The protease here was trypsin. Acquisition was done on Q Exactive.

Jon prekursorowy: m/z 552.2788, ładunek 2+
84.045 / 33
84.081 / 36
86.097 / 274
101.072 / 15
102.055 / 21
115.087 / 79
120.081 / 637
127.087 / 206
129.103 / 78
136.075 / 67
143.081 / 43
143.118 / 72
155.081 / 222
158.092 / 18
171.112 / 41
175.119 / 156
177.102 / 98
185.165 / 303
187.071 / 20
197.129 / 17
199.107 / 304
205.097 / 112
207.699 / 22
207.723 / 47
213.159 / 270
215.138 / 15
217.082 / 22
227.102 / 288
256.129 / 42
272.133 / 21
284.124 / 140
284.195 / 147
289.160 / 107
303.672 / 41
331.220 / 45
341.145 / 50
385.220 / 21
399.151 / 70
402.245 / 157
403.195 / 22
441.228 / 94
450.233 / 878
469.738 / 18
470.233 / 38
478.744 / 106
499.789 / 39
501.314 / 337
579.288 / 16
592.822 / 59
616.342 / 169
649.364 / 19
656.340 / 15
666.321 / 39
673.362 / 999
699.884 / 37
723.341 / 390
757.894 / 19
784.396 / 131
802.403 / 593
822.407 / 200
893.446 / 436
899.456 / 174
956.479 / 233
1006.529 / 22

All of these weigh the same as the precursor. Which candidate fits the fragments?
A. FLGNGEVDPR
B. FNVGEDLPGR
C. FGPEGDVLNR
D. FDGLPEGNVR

FGPEGDVLNR, labeled C. Looking at matched b and y ions, we get 3 for A, 3 for B, 12 for C and 3 for D.

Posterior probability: 0.99
Assigned peaks:
Imm-E-H2O	84.045
Imm-L/I	86.097
Imm-E	102.055
Imm-F	120.081
GP-CO internal	127.087
GP internal	155.081
y1-NH3+	158.092
y1+	175.119
a2+	177.102
VL-CO internal	185.165
EG internal	187.071
PE-CO internal	199.107
b2+	205.097
VL internal	213.159
PE internal	227.102
y2-NH3+	272.133
GPE internal	284.124
y2+	289.160
GPEG internal	341.145
y3-NH3+	385.220
PEGD internal	399.151
y3+	402.245
y8-H2O++	441.228
y8++	450.233
y9-H2O++	469.738
y9-NH3++	470.233
y9++	478.744
y4+	501.314
y5+	616.342
y6-NH3+	656.340
y6+	673.362
y7-H2O+	784.396
y7+	802.403
y8+	899.456
y9+	956.479